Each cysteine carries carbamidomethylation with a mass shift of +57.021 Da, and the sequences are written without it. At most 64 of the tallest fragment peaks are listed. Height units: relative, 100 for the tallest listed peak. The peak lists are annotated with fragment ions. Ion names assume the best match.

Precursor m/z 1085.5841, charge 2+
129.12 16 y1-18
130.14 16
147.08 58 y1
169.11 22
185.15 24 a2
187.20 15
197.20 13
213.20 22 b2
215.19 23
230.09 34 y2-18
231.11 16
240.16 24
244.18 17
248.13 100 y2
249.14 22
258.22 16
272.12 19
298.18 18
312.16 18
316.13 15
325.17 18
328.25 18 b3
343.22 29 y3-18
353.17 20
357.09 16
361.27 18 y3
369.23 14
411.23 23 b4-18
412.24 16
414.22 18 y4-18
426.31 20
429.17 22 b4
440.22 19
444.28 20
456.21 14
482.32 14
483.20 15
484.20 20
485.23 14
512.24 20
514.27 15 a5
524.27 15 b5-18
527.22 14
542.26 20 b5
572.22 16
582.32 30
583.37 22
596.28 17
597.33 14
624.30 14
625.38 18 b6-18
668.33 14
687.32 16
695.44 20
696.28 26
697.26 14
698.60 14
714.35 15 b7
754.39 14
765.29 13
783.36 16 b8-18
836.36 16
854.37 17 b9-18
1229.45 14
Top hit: IVDTLTASALNEPAALSAALTQ
Conf.: high, 90%
Also possible: none found
Theoretical neutral mass: 2169.1529 Da; Neutral mass: 2169.154 Da; Stretches of unproven order: I1-V2, T6-A7, S8-A19

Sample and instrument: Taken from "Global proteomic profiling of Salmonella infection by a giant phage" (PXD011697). The sample originates from Salmonella phage SPN3US. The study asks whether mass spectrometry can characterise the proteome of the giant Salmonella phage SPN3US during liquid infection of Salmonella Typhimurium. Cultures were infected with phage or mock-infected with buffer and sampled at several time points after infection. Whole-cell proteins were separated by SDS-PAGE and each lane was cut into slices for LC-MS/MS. Conditions of this sample: material: cells; medium: M9CA medium with glucose. The peptides come from proteins digested with trypsin. MS instrument: Orbitrap Fusion Lumos. The fragment scans are low resolution (about ±0.5 m/z).